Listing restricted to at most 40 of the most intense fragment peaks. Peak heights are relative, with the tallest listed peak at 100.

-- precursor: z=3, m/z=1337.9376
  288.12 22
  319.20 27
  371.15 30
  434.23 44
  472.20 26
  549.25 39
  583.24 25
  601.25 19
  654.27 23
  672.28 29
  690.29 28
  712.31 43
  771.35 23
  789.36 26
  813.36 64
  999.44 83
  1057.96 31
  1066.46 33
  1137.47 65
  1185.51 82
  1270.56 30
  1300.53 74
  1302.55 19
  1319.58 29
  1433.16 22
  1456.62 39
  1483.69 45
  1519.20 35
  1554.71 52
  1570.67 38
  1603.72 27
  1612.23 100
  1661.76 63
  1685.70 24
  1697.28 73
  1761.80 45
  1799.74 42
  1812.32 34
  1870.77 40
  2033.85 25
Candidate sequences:
  GETTTEAVDAATAEKVFKQ[Deamidated]YANDNGVDGEWTYDDATK, 60%
Observed mass: 4010.791 Da
Fragment assignments:
288.12	b3
319.20	y3
371.15	b4-H2O
434.23	y4
472.20	b5-H2O
549.25	y5
601.25	b6-H2O
672.28	b7-H2O
690.29	b7
712.31	y6
771.35	b8-H2O
789.36	b8
813.36	y7
999.44	y8
1137.47	y20-NH3 2+
1185.51	y10
1300.53	y11
1433.16	y25 2+
1456.62	y13
1483.69	y26 2+
1519.20	y27 2+
1554.71	y28 2+
1570.67	y14
1603.72	y29-NH3 2+
1612.23	y29 2+
1661.76	y30 2+
1685.70	y15
1697.28	y31 2+
1761.80	y32 2+
1799.74	y16
1812.32	y33 2+
1870.77	y17
2033.85	y18

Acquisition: Origin (species): Mus musculus. For digestion, trypsin was used. The instrument used was Q Exactive.